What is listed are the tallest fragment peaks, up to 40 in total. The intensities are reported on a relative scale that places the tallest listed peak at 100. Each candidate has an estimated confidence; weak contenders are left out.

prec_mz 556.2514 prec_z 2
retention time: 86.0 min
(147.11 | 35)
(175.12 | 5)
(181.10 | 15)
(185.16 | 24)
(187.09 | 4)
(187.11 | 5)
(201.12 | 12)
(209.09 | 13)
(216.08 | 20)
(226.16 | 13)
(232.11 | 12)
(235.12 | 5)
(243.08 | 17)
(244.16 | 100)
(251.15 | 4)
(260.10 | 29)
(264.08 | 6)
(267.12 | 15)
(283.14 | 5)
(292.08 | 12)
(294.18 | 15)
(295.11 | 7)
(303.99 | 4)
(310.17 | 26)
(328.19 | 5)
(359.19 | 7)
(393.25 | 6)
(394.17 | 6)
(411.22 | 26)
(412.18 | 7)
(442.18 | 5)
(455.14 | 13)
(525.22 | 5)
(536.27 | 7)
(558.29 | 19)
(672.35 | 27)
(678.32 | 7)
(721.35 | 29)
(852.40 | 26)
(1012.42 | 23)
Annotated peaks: 147.11 -> y1+, 260.10 -> b2+, 721.35 -> y5+, 310.17 -> y2+, 852.40 -> y6+, 411.22 -> y3+, 1012.42 -> y7+, 558.29 -> y4+, 455.14 -> internal C[Carbamidomethyl]MY, 232.11 -> a2+, 412.18 -> internal YFT, 394.17 -> internal YFT-H2O, 442.18 -> internal MYF
Leading candidate: VC[Carbamidomethyl]MYFTYK (confidence 99%)
Formula: C52H74N10O13S2 | Matched intensity: 41% | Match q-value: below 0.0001 | Source protein: Elongin-C (ELOC, Q15369) | Residues: 73-80 | Precursor neutral mass: 1110.488 Da | Residues the ladder does not order: none

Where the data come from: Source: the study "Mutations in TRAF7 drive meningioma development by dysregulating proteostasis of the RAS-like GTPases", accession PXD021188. The sample comes from Homo sapiens. Conditions of this sample: material: primary meningeal cells; extract: tryptic digest, total proteome. Enzyme: trypsin. What were the spectra measured on? Q Exactive HF.